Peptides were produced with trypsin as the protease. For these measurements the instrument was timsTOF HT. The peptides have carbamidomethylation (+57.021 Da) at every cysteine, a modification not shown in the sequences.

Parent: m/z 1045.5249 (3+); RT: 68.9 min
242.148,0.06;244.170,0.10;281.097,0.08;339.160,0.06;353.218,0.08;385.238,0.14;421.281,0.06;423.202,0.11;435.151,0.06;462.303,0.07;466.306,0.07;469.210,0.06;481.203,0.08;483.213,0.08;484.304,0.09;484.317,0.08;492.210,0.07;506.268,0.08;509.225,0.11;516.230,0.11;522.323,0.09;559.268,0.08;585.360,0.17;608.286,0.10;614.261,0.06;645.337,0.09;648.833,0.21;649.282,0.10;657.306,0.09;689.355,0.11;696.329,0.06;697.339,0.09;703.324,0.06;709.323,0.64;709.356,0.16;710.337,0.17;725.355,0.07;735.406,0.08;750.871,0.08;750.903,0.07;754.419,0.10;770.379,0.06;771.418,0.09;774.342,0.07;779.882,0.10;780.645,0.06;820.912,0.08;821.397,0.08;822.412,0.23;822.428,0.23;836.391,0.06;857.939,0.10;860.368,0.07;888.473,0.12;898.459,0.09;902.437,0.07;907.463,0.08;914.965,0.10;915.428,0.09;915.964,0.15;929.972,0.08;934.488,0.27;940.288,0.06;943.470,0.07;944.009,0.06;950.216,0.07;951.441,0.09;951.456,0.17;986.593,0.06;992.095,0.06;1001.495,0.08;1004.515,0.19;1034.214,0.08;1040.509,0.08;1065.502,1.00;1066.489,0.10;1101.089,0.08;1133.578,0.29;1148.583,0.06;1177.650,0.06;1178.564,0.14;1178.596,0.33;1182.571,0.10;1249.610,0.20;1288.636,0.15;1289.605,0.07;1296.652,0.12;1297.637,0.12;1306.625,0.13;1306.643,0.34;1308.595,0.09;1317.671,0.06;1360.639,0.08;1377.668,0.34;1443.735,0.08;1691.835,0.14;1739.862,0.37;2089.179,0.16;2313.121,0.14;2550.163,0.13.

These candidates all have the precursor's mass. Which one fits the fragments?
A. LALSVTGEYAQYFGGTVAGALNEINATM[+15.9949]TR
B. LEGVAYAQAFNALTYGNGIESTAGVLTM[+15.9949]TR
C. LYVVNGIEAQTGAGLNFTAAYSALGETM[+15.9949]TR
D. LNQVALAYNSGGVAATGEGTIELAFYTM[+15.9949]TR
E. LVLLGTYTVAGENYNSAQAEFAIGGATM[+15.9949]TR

Answer: A
The b and y ions that match come to 23 for A, 1 for B, 3 for C, 1 for D and 6 for E.

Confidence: 0.99
Fragment ions: y3 = 423.202; y6 = 709.323; y7 = 822.412; y8 = 951.456; y9 = 1065.502; y10 = 1178.596; y11 = 1249.610; y12 = 1306.643; y13 = 1377.668; y13(2+) = 689.355; y17 = 1691.835; y19(2+) = 1001.495; y22(2+) = 1182.571; y24 = 2550.163; b4 = 385.238; b5 = 484.317; b6 = 585.360; b8 = 771.418; b9 = 934.488; b11 = 1133.578; b12 = 1296.652; b13 = 1443.735; b23 = 2313.121; y12-H2O = 1288.636; y12-NH3 = 1289.605; y13-NH3 = 1360.639; b5-H2O = 466.306; b17-H2O = 1739.862; internal GAL = 242.148; internal EYAQ = 492.210